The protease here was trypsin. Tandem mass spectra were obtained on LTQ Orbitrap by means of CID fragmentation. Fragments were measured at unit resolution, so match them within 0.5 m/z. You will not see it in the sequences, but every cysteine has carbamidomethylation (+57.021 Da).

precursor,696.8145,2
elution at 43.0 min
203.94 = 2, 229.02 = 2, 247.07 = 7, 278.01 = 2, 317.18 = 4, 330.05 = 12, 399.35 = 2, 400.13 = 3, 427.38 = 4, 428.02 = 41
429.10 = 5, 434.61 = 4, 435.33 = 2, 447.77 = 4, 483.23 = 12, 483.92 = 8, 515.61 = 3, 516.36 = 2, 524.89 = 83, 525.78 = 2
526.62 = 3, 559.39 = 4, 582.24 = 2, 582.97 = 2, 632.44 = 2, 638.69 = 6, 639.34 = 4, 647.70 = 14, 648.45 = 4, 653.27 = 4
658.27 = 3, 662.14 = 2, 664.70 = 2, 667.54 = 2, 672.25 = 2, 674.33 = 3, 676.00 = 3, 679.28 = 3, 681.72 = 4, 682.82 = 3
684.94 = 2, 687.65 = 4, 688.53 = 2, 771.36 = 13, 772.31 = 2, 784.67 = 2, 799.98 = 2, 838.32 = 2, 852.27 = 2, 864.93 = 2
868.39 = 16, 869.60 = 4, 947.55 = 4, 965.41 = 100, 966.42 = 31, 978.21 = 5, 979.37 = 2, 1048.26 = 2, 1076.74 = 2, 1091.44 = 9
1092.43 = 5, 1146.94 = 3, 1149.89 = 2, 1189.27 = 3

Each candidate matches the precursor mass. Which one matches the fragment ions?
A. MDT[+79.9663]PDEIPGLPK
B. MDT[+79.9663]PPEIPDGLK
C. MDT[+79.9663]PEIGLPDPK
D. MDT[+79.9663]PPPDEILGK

Choice D (MDT[+79.9663]PPPDEILGK). Count the b and y ions that match: 10 for A, 11 for B, 9 for C and 15 for D.

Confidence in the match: 90%
Fragment ions: y2 203.94, b2-H2O 229.02, b2 247.07, y3 317.18, b3-H3PO4 330.05, a3 400.13, b3 428.02, b3 isotope 429.10, y9 2+ 483.23, y10-H3PO4 2+ or b4 524.89, y5 559.39, p-H3PO4 2+ 647.70, y6 674.33, y7 771.36, y7 isotope 772.31, y8 868.39, y9-H2O 947.55, y9 965.41, y9 isotope 966.42, b10-H3PO4 1091.44, b10-H3PO4 isotope 1092.43